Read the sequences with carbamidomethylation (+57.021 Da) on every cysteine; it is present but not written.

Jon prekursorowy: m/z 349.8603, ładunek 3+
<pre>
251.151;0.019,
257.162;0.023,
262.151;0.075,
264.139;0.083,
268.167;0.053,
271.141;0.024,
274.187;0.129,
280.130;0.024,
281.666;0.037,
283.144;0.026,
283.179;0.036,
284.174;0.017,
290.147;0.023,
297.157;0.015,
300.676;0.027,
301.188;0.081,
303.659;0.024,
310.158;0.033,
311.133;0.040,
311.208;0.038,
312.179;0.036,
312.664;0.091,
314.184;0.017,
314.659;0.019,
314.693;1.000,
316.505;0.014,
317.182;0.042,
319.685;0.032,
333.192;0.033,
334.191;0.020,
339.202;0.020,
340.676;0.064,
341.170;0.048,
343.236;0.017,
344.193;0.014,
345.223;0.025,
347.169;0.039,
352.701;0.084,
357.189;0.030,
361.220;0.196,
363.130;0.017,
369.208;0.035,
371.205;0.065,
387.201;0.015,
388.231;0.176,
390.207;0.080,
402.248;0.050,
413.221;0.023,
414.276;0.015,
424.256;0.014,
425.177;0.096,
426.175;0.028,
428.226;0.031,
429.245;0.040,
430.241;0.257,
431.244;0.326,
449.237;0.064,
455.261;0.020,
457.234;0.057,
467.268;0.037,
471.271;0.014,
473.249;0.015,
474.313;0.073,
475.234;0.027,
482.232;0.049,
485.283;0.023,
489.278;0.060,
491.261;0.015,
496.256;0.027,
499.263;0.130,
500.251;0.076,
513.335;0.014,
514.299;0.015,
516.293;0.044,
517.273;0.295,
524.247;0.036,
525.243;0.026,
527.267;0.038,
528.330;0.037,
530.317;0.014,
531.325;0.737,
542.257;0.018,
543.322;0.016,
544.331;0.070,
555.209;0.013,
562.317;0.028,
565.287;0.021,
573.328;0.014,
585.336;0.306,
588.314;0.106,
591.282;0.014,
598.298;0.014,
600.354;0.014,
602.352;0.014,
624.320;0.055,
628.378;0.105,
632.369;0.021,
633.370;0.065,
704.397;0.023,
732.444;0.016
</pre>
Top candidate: ETIAAIHHR 90%
Modifications: none | Molecular formula: C45H74N16O13 | Monoisotopic mass: 1046.5621 Da | Mass error: -2.9 ppm | Bonds covered: 5 of 8 | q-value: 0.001 | Neutral mass: 1046.559 Da | Residues the ladder does not order: E1-I3, H8-R9
Ions assigned:
312.179 → y2+
449.237 → y3+
562.317 → y4+
281.666 → y4++
317.182 → y5++
704.397 → y6+
352.701 → y6++
428.226 → b8-H2O++

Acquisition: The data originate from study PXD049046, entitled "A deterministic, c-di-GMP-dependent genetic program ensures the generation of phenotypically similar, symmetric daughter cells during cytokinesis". The sample derives from Myxococcus xanthus. Recorded for this sample: material: cells; treatment: biotin 100 µM and cephalexin 35 µg/ml; time: 4 h; medium: 1% CTT liquid medium; extract: streptavidin enrichment of biotinylated proteins, on-bead tryptic digest. The proteins were cleaved with trypsin. The fragmentation method was HCD, and the measurements were made on Orbitrap Exploris 480.